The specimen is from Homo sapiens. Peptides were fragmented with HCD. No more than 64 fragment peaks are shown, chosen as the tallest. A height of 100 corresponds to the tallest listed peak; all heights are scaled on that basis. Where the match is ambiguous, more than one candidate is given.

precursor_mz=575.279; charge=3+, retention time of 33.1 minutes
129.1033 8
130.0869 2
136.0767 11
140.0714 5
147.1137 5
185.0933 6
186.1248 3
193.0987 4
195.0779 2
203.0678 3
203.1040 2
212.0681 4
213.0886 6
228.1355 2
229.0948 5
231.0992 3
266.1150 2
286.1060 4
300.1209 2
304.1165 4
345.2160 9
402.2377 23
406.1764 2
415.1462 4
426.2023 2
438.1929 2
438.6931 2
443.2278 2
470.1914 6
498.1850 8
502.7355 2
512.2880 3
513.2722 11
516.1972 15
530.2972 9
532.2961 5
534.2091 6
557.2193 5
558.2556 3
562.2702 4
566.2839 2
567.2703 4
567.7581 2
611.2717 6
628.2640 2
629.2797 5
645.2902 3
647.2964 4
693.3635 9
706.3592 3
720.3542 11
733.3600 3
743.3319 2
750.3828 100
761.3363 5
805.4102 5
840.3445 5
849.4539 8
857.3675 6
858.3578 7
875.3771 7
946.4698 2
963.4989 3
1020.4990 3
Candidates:
- ETSDTLNNVGYQGPTK: 99%
Theoretical neutral mass: 1722.8061 Da | From protein: Leucine-rich repeat flightless-interacting protein 1 (LRRFIP1, Q32MZ4)
Fragment annotation: 129.1033 is y1-H2O, 130.0869 is y1-NH3, 136.0767 is Y immonium, 147.1137 is y1, 203.0678 is int SD, 203.1040 is a2, 213.0886 is b2-H2O, 228.1355 is int LN, 229.0948 is int NN, 231.0992 is b2, 286.1060 is int TSD-H2O, 300.1209 is b3-H2O, 304.1165 is int TSD, 345.2160 is y3, 402.2377 is y4, 406.1764 is int GYQG, 415.1462 is b4-H2O, 443.2278 is int TLNN, 512.2880 is y5-H2O, 513.2722 is y5-NH3, 516.1972 is b5-H2O, 530.2972 is y5, 534.2091 is b5, 629.2797 is b6-H2O, 647.2964 is b6, 693.3635 is y6, 733.3600 is y7-NH3, 743.3319 is b7-H2O, 750.3828 is y7, 761.3363 is b7, 849.4539 is y8, 857.3675 is b8-H2O, 858.3578 is b8-NH3, 875.3771 is b8, 946.4698 is y9-NH3, 963.4989 is y9